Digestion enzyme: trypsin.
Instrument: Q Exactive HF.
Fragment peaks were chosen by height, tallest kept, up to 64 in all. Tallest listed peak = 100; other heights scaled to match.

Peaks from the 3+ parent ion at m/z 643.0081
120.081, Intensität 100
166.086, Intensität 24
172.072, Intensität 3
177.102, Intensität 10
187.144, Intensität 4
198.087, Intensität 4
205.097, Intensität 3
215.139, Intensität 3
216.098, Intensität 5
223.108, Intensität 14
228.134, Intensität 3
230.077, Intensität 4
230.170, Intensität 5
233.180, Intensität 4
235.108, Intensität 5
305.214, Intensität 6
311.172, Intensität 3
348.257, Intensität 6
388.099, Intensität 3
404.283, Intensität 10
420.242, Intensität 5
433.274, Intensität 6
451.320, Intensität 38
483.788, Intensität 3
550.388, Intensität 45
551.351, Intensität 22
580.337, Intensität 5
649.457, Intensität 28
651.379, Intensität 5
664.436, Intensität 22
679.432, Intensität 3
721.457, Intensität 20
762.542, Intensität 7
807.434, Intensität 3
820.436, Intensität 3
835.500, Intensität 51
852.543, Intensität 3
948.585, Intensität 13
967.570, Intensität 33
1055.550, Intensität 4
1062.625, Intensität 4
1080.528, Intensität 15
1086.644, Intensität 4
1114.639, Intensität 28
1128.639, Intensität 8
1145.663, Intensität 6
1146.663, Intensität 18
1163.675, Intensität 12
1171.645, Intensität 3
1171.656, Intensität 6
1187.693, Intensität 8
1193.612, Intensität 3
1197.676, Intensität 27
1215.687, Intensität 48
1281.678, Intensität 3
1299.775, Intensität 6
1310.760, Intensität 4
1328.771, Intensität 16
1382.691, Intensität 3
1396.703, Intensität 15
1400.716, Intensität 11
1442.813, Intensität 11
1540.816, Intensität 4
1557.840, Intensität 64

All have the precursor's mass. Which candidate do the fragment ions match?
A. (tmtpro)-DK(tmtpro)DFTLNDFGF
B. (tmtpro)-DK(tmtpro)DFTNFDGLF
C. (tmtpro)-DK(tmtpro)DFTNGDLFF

A = (tmtpro)-DK(tmtpro)DFTLNDFGF. Matched b and y ions per candidate: 10 for A, 6 for B and 6 for C.

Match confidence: 0.99
Fragment ions:
* 120.081 = imm(F)
* 166.086 = y1+
* 187.144 = internal-TL-CO
* 205.097 = y2-H2O+
* 215.139 = internal-TL
* 223.108 = y2+
* 228.134 = internal-LN
* 230.077 = internal-ND
* 305.214 = intact tag
* 420.242 = b1+
* 852.543 = b2+
* 967.570 = b3+
* 1086.644 = a4+
* 1114.639 = b4+
* 1187.693 = a5+
* 1197.676 = b5-H2O+
* 1215.687 = b5+
* 1310.760 = b6-H2O+
* 1328.771 = b6+
* 1442.813 = b7+
* 1540.816 = b8-NH3+
* 1557.840 = b8+